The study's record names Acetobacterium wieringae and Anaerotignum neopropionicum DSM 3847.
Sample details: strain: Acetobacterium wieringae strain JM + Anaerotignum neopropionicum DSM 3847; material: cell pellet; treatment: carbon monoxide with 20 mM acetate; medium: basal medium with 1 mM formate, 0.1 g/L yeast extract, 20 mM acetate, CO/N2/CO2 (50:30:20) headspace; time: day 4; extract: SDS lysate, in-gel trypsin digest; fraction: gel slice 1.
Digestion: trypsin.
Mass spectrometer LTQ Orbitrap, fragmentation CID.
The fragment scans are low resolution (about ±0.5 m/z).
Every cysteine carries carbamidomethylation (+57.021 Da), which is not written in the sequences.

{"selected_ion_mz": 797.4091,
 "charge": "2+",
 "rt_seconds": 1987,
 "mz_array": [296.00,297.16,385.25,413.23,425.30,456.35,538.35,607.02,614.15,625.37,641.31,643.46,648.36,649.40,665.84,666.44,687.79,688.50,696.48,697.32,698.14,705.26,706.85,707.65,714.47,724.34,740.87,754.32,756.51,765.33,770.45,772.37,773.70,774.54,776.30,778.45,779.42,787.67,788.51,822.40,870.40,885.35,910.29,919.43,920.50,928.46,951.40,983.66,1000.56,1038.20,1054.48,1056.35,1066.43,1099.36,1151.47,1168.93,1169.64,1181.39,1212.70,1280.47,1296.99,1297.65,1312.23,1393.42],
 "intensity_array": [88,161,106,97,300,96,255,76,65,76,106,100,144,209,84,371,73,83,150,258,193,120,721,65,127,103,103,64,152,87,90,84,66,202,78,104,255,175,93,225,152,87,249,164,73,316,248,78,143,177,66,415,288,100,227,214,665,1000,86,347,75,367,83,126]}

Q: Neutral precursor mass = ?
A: 1592.804 Da, from (m/z − 1.00728) × 2.

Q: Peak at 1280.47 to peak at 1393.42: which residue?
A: The residue mass of leucine or isoleucine (L/I) is 113.08, which matches the gap of 112.95.

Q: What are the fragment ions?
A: [(296.00, "b3-H2O"), (297.16, "y2"), (385.25, "a4"), (413.23, "b4"), (425.30, "y3"), (538.35, "y4"), (625.37, "b6-H2O"), (643.46, "b6"), (648.36, "y5-H2O"), (649.40, "b12 2+ or y5-NH3"), (666.44, "y5"), (697.32, "y12 2+"), (706.85, "b13 2+"), (740.87, "y13 2+"), (754.32, "b7-H2O"), (765.33, "y6"), (772.37, "b7"), (822.40, "y7"), (910.29, "b9-H2O"), (928.46, "b9"), (951.40, "y8"), (1056.35, "b10"), (1066.43, "y9"), (1151.47, "b11-H2O"), (1169.64, "b11"), (1181.39, "y10"), (1280.47, "y11"), (1297.65, "b12"), (1393.42, "y12")]

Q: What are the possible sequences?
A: ISLVDDEGVQLKDY
Estimated probability: 0.99

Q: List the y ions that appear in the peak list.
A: y2, y3, y4, y5, y6, y7, y8, y9, y10, y11, y12 and y13.